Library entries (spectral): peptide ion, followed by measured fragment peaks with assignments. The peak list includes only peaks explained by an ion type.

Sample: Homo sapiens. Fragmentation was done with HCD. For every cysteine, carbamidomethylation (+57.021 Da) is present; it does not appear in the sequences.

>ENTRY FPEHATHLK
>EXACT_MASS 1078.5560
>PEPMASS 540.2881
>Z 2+
  Ion m/z INTENSITY annotation
  110.072        10    imm. H
  120.082        22    imm. F
  129.103        23   y(1)-18
  130.087        11   y(1)-17
  147.114        21      y(1)
  199.108         6 internal-PE-28
  217.135        18      a(2)
  227.104        12 internal-PE
  245.130        17      b(2)
  260.198        16      y(2)
  353.705        21  y(6)(2+)
  356.161         6   b(3)-18
  374.173         8      b(3)
  397.256         9      y(3)
  409.221        11 y(7)-18(2+)
  410.692        14  b(7)(2+)
  418.225        10  y(7)(2+)
  457.748        11 y(8)-18(2+)
  466.753       100  y(8)(2+)
  498.305        12      y(4)
  531.285        20 precursor-18(2+)
  569.344        25      y(5)
  673.309         6 internal-PEHATH
  706.402        37      y(6)
  817.438         8   y(7)-18
  820.379        16      b(7)
  835.445        31      y(7)
  932.502        12      y(8)
$$$$
Reliability: secure, 99%

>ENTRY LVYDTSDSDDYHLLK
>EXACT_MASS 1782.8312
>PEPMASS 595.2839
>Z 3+
  Ion m/z INTENSITY annotation
  129.102        11   y(1)-18
  130.086        11   y(1)-17
  136.076        65    imm. Y
  147.113        20      y(1)
  161.092         5 internal-TS-28
  171.076         6 internal-TS-18
  185.165       100      a(2)
  189.087        12 internal-TS
  203.066         5 internal-SD
  213.160        20      b(2)
  217.081         9 internal-DT
  251.102        19 internal-YD-28
  251.150         8 internal-HL
  260.197        13      y(2)
  279.097        36 internal-YD
  373.281        10      y(3)
  380.145         7 internal-YDT
  414.213         4 internal-YHL
  510.340        14      y(4)
  673.403        11      y(5)
  788.431         7      y(6)
  903.456         7      y(7)
  990.488        15      y(8)
 1105.517        10      y(9)
 1192.545        14     y(10)
 1293.593         9     y(11)
 1408.624         6     y(12)
$$$$
Reliability: secure, 99%

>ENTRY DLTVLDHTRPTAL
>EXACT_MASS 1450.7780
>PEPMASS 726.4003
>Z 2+
  Ion m/z INTENSITY annotation
  201.124        55      a(2)
  229.119        38      b(2)
  312.156        65   b(3)-18
  330.168        59      b(3)
  401.243        26      y(4)
  411.225        55   b(4)-18
  429.238        25      b(4)
  447.225        18 y(8)-17(2+)
  503.281        15 y(9)-18(2+)
  512.288        15  y(9)(2+)
  557.345        15      y(5)
  561.820        22 y(10)(2+)
  603.338        16 y(11)-18(2+)
  612.344        26 y(11)(2+)
  658.390        42      y(6)
  717.395        46 precursor-18(2+)
  795.452        71      y(7)
  910.477        86      y(8)
 1023.564       100      y(9)
 1051.557        15      b(9)
 1122.618        24     y(10)
 1223.678        15     y(11)
$$$$
Reliability: secure, 99%